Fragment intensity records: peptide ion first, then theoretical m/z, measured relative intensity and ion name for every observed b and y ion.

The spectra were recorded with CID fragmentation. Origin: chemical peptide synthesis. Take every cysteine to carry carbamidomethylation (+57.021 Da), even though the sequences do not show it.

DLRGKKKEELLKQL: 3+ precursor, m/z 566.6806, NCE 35
193.113:0.001 [b3++]
229.118:0.008 [b2]
251.173:0.019 [y4++]
260.160:0.044 [y2]
349.719:0.040 [b6++]
372.237:0.009 [y6++]
385.219:0.016 [b3]
388.255:0.033 [y3]
442.241:0.017 [b4]
500.806:0.142 [y8++]
501.340:0.142 [y4]
542.809:0.046 [b9++]
570.336:0.024 [b5]
599.351:0.086 [b10++]
614.424:0.024 [y5]
655.893:0.495 [b11++]
657.411:0.125 [y11++]
698.431:0.087 [b6]
719.941:1.000 [b12++]
735.462:0.017 [y12++]
743.466:0.031 [y6]
783.970:0.058 [b13++]
792.004:0.006 [y13++]
826.526:0.014 [b7]
872.509:0.056 [y7]
955.568:0.005 [b8]
1000.604:0.009 [y8]
1084.611:0.004 [b9]
1128.699:0.001 [y9]
1197.695:0.006 [b10]
1310.779:0.005 [b11]
1313.815:0.001 [y11]

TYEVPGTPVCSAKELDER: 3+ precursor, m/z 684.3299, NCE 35
265.118:0.057 [b2]
304.162:0.016 [y2]
331.161:0.001 [y5++]
394.161:0.092 [b3]
395.209:0.017 [y6++]
419.188:0.001 [y3]
474.243:0.002 [y8++]
493.229:0.130 [b4]
532.273:0.004 [y4]
590.282:0.011 [b5]
603.793:0.003 [y10++]
647.304:0.009 [b6]
652.319:0.035 [y11++]
661.315:0.010 [y5]
695.837:0.002 [b13++]
702.843:0.002 [y12++]
731.354:0.022 [y13++]
748.351:0.012 [b7]
760.359:0.004 [b14++]
779.880:1.000 [y14++]
789.410:0.003 [y6]
816.901:0.006 [b15++]
829.414:0.119 [y15++]
860.447:0.004 [y7]
893.936:0.339 [y16++]
938.935:0.003 [b17++]
944.472:0.003 [b9]
947.479:0.002 [y8]
975.467:0.003 [y17++]
1104.503:0.001 [b10]
1107.510:0.003 [y9]
1303.631:0.001 [y11]
1404.679:0.001 [y12]

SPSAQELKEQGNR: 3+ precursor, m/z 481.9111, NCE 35
145.085:0.001 [y2++]
175.119:0.006 [y1]
185.092:0.105 [b2]
237.625:0.001 [y4++]
272.124:0.012 [b3]
289.162:0.003 [y2]
302.146:0.005 [y5++]
343.161:0.015 [b4]
346.183:0.046 [y3]
366.193:0.045 [y6++]
422.735:0.115 [y7++]
471.220:0.012 [b5]
474.242:0.032 [y4]
487.257:0.018 [y8++]
549.775:0.019 [b10++]
551.286:0.123 [y9++]
578.286:0.005 [b11++]
586.805:0.216 [y10++]
600.262:0.032 [b6]
603.284:0.050 [y5]
630.321:1.000 [y11++]
635.307:0.020 [b12++]
678.847:0.061 [y12++]
713.346:0.023 [b7]
731.379:0.010 [y6]
841.441:0.008 [b8]
844.464:0.005 [y7]
970.484:0.001 [b9]
973.506:0.003 [y8]

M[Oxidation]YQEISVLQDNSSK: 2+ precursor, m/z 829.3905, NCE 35
234.145:0.003 [y2]
311.106:0.075 [b2]
321.177:0.027 [y3]
396.198:0.007 [y7++]
435.220:0.054 [y4]
439.165:0.100 [b3]
445.733:0.002 [y8++]
489.249:0.012 [y9++]
545.791:0.008 [y10++]
550.247:0.260 [y5]
568.207:0.188 [b4]
610.312:0.006 [y11++]
674.341:0.071 [y12++]
678.305:0.297 [y6]
681.291:0.296 [b5]
755.873:0.040 [y13++]
768.323:0.104 [b6]
791.389:0.674 [y7]
867.392:0.096 [b7]
890.458:0.170 [y8]
977.490:1.000 [y9]
980.476:0.163 [b8]
1090.574:0.238 [y10]
1108.534:0.095 [b9]
1219.616:0.199 [y11]
1223.561:0.039 [b10]
1337.604:0.032 [b11]
1347.675:0.114 [y12]
1424.636:0.017 [b12]
1510.738:0.020 [y13]
1511.668:0.019 [b13]

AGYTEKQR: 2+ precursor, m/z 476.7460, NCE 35
175.119:0.161 [y1]
280.661:0.020 [y4++]
292.129:0.090 [b3]
303.178:0.347 [y2]
331.185:0.352 [y5++]
393.177:0.144 [b4]
412.717:1.000 [y6++]
431.272:0.621 [y3]
441.227:0.825 [y7++]
522.219:0.090 [b5]
560.315:0.500 [y4]
650.314:0.061 [b6]
661.363:0.833 [y5]
778.373:0.130 [b7]
824.426:0.139 [y6]
881.448:0.024 [y7]

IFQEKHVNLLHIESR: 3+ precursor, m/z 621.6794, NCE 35
175.119:0.011 [y1]
196.100:0.001 [y3++]
261.160:0.104 [b2]
262.151:0.146 [y2]
321.172:0.094 [y5++]
389.218:0.057 [b3]
391.194:0.127 [y3]
392.211:0.068 [b6++]
434.256:0.070 [y7++]
491.277:0.089 [y8++]
498.767:0.114 [b8++]
504.278:0.181 [y4]
518.261:0.191 [b4]
540.812:0.136 [y9++]
555.309:0.250 [b9++]
609.341:1.000 [y10++]
641.337:0.378 [y5]
646.356:0.109 [b5]
673.389:0.207 [y11++]
680.380:0.191 [b11++]
736.922:0.191 [b12++]
737.910:0.314 [y12++]
754.421:0.177 [y6]
783.415:0.086 [b6]
801.444:0.538 [b13++]
801.939:0.538 [y13++]
844.960:0.085 [b14++]
867.505:0.158 [y7]
875.473:0.177 [y14++]
882.483:0.046 [b7]
981.548:0.094 [y8]
996.526:0.056 [b8]
1080.616:0.033 [y9]
1109.610:0.024 [b9]
1217.675:0.009 [y10]
1222.694:0.038 [b10]
1359.753:0.004 [b11]

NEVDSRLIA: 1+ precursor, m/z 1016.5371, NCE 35
316.223:0.002 [y3]
343.161:0.015 [b3]
458.188:0.025 [b4]
472.324:0.021 [y4]
545.220:0.008 [b5]
559.356:1.000 [y5]
674.383:0.028 [y6]
701.321:0.134 [b6]
773.452:0.201 [y7]
814.405:0.072 [b7]
902.494:0.007 [y8]
927.489:0.152 [b8]

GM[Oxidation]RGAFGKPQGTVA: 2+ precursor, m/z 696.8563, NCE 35
290.171:0.007 [y3]
347.160:0.008 [b7++]
347.193:0.008 [y4]
361.165:0.040 [b3]
379.214:0.009 [y8++]
411.208:0.029 [b8++]
418.187:0.018 [b4]
459.734:0.020 [b9++]
475.251:0.018 [y5]
488.267:0.005 [y10++]
489.224:0.128 [b5]
516.777:0.007 [y11++]
523.764:0.074 [b10++]
552.274:0.067 [b11++]
572.304:0.983 [y6]
594.828:0.094 [y12++]
602.798:0.215 [b12++]
636.292:0.321 [b6]
652.332:1.000 [b13++]
668.346:0.158 [y13++]
700.399:0.009 [y7]
757.420:0.780 [y8]
821.409:0.768 [b8]
904.489:0.067 [y9]
918.461:0.029 [b9]
975.526:0.016 [y10]
1032.547:0.055 [y11]
1046.520:0.038 [b10]
1103.542:0.013 [b11]
1188.648:0.011 [y12]
1204.589:0.005 [b12]

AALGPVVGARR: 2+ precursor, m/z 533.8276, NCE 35
175.119:0.416 [y1]
256.166:0.112 [b3]
279.677:0.033 [y5++]
313.187:0.102 [b4]
329.211:0.019 [y6++]
331.220:0.033 [y2]
377.738:0.542 [y7++]
402.257:0.156 [y3]
406.248:1.000 [y8++]
459.279:0.397 [y4]
462.791:0.966 [y9++]
498.309:0.314 [y10++]
509.308:0.215 [b6]
558.347:0.218 [y5]
608.377:0.142 [b7]
657.415:0.085 [y6]
665.398:0.040 [b8]
736.435:0.135 [b9]
754.468:0.244 [y7]
811.490:0.187 [y8]
892.536:0.700 [b10]
924.574:0.011 [y9]
995.611:0.003 [y10]

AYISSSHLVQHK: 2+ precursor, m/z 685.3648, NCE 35
235.108:0.211 [b2]
284.172:0.142 [y2]
348.192:0.085 [b3]
381.224:0.043 [y6++]
412.230:0.179 [y3]
424.741:0.021 [y7++]
430.219:0.007 [b8++]
435.224:0.097 [b4]
468.257:0.082 [y8++]
511.299:0.659 [y4]
511.773:0.659 [y9++]
522.256:0.018 [b5]
543.783:0.010 [b10++]
568.315:1.000 [y10++]
609.288:0.045 [b6]
612.312:0.459 [b11++]
624.383:0.322 [y5]
649.846:0.236 [y11++]
746.347:0.216 [b7]
761.442:0.596 [y6]
848.474:0.416 [y7]
859.431:0.405 [b8]
935.506:0.371 [y8]
958.499:0.591 [b9]
1022.538:0.855 [y9]
1086.558:0.654 [b10]
1135.622:0.186 [y10]
1223.617:0.269 [b11]

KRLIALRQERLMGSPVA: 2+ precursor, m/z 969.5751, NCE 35
285.203:0.043 [b2]
286.176:0.035 [y3]
373.208:0.034 [y4]
398.287:0.040 [b3]
430.230:0.024 [y5]
480.253:0.017 [y9++]
490.330:0.018 [b8++]
511.371:0.100 [b4]
544.282:0.114 [y10++]
554.851:0.123 [b9++]
561.270:0.051 [y6]
582.409:0.076 [b5]
622.332:0.032 [y11++]
632.902:0.127 [b10++]
674.354:0.065 [y7]
689.444:0.078 [b11++]
695.493:0.147 [b6]
714.393:0.050 [y13++]
754.964:0.149 [b12++]
770.935:0.079 [y14++]
783.475:0.516 [b13++]
826.991:0.095 [b14++]
827.477:0.253 [y15++]
830.455:0.742 [y8]
851.594:0.317 [b7]
905.528:0.616 [y16++]
925.051:1.000 [b16++]
959.498:0.194 [y9]
979.652:0.281 [b8]
1087.556:0.211 [y10]
1108.695:0.261 [b9]
1243.658:0.066 [y11]
1264.796:0.038 [b10]
1377.880:0.018 [b11]
1427.779:0.027 [y13]
1508.921:0.009 [b12]
1540.863:0.039 [y14]
1652.974:0.012 [b14]
1653.947:0.084 [y15]
1750.027:0.005 [b15]
1810.048:0.011 [y16]